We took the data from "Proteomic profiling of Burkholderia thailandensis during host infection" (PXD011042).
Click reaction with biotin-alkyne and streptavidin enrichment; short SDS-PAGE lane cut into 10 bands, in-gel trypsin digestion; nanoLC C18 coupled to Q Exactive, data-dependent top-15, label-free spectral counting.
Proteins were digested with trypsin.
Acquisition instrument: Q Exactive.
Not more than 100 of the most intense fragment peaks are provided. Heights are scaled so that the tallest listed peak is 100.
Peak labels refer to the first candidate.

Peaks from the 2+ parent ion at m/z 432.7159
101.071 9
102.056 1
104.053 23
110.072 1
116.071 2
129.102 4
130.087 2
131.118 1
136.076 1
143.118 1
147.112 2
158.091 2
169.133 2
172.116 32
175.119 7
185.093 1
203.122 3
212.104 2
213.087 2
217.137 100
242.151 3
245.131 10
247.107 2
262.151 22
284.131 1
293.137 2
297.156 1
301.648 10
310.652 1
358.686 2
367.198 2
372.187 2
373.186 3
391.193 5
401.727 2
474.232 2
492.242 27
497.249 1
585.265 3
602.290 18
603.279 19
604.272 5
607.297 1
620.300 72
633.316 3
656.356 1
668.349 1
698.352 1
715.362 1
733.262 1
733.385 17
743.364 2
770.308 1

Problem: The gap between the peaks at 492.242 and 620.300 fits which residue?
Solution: The step is 128.058; glutamine (Q) has residue mass 128.059 and matches it.

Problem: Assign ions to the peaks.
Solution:
* 101.071 = immonium Q
* 102.056 = immonium E
* 104.053 = immonium M
* 158.091 = y1-NH3
* 175.119 = y1
* 217.137 = a2
* 242.151 = internal-IQ
* 245.131 = b2
* 262.151 = y2
* 301.648 = y5-H2O^2
* 310.652 = y5^2
* 358.686 = y6-NH3^2
* 367.198 = y6^2
* 373.186 = b3
* 391.193 = y3
* 474.232 = b4
* 492.242 = y4
* 585.265 = b5-H2O
* 602.290 = y5-H2O
* 603.279 = b5
* 620.300 = y5
* 715.362 = y6-H2O
* 733.385 = y6

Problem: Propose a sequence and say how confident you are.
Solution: MIQTESR - 0.99

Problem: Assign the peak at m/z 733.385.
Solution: The annotation at m/z 733.385 is y6, which stands for the last 6 residues (IQTESR), charge 1+.

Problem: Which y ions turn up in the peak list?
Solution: y1, y2, y3, y4, y5 and y6.

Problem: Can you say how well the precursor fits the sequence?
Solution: Compared with the calculated m/z (432.7158), the error amounts to +0.2 ppm.

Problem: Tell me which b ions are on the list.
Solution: b2, b3, b4 and b5.